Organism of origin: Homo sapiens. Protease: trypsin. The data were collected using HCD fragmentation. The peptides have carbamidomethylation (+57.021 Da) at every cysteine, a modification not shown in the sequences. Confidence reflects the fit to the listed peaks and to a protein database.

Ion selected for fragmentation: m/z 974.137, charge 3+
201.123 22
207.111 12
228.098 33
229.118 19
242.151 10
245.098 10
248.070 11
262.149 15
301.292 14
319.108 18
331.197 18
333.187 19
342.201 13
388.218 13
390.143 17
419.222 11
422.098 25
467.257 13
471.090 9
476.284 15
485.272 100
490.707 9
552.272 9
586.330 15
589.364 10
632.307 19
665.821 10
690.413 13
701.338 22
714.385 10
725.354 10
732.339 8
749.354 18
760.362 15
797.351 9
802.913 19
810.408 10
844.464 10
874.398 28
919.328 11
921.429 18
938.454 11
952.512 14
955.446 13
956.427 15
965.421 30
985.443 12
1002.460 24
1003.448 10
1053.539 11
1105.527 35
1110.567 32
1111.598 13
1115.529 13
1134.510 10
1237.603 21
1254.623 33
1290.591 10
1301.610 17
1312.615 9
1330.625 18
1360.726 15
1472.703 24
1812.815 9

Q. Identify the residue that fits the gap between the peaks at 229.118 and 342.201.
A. The separation is 113.083, consistent with leucine or isoleucine (L/I) at residue mass 113.084.

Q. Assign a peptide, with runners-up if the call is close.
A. DLLGQQPHSEPGAAAFGELQNQM(+15.99)PGPSK - 99%

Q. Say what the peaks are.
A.
y5 485.272
b10 1105.527
y8 874.398
b15 1472.703
y9 1002.460
b14++ 701.338
a2 201.123
b2 229.118
y6 632.307
y3 331.197
b13 1330.625
y12 1301.610
internal NQM(+15.99) 390.143
y7 760.362
y5-H2O 467.257
y4 388.218
b3 342.201
y9-NH3 985.443
b13++ 665.821
internal LQ 242.151
y8-CH4SO 810.408
b13-H2O 1312.615

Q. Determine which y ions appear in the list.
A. y3, y4, y5, y6, y7, y8, y9 and y12.

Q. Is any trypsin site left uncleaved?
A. Missed cleavages: none.

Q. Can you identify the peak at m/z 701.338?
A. m/z: 701.338 | Ion: b14++ | Description: the first 14 residues (DLLGQQPHSEPGAA), charge 2+